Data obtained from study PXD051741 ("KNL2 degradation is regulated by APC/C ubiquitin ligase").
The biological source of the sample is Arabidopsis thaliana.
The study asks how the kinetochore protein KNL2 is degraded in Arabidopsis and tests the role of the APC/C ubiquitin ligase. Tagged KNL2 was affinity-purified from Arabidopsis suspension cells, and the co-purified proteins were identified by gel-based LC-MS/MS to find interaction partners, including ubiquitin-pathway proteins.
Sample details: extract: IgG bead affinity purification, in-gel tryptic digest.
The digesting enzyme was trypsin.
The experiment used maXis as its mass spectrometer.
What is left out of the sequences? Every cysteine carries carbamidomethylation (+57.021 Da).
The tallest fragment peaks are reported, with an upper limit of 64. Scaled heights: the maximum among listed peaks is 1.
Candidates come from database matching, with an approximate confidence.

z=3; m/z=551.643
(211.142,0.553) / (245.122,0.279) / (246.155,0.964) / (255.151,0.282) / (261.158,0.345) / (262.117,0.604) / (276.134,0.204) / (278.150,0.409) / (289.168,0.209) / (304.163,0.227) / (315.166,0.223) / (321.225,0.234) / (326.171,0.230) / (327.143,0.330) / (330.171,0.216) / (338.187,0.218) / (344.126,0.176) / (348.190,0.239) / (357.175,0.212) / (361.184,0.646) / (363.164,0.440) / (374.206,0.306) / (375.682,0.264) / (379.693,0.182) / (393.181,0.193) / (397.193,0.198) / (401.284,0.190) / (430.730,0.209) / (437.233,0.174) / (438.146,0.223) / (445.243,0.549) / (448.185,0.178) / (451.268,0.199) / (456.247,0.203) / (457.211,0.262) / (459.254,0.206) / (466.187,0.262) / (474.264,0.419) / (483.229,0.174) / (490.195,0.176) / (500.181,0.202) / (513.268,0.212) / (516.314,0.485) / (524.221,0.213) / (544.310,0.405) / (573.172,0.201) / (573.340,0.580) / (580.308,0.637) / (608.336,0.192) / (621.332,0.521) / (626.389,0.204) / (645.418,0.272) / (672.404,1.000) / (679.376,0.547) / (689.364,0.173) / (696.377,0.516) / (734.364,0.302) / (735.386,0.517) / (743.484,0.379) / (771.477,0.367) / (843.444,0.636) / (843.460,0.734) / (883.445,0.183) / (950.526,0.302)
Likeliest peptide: KPLYAVVFNFLDAR, confident
Modifications: none | Elemental formula: C80H121N19O19 | Calculated mass: 1651.9086 Da | Share of listed intensity explained: 34% | Observed mass: 1651.907 Da | Order not shown by the fragments: K1-A5, A13-R14
Matched peaks:
y2 246.16
b3-H2O 321.23
int. LYA 348.19
y3 361.18
int. PLY 374.21
int. PLYA 445.24
b8-NH3++ 451.27
y4 474.26
int. PLYAV 544.31
b5 573.34
y5 621.33
b6 672.40
y6 735.39
a7 743.48
b7 771.48